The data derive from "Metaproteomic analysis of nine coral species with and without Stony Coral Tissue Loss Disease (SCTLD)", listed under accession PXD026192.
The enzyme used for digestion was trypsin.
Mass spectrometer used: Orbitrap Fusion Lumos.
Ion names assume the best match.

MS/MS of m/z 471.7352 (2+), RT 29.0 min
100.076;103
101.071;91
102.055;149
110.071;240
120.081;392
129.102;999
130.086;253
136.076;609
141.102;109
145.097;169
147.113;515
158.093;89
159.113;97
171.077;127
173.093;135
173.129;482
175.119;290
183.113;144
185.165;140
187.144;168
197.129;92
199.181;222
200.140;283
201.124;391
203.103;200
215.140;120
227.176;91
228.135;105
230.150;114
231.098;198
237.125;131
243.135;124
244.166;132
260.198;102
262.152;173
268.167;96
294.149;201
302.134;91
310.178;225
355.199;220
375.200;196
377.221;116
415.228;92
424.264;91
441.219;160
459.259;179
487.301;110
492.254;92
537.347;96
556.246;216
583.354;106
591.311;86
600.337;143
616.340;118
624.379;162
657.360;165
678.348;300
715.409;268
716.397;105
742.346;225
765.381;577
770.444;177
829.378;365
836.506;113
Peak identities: 147.113 y1, 294.149 y2, 441.219 y3, 556.246 y4, 742.346 y6, 829.378 y7, 201.124 b2, 129.102 y1-H2O, 130.086 y1-NH3, 230.150 y2-CH4SO, 377.221 y3-CH4SO, 591.311 y5-CH4SO, 678.348 y6-CH4SO, 765.381 y7-CH4SO, 183.113 b2-H2O, 173.129 a2, 302.134 SVD internal, 120.081 immonium F
Possible identities:
1) ISSVDFM[Oxidation]K (confidence 99%)
PTMs: oxidation on M7
Elemental formula: C41H67N9O14S
Error: +3.2 ppm
Explained intensity: 44%
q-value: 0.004
Measured neutral mass: 941.456 Da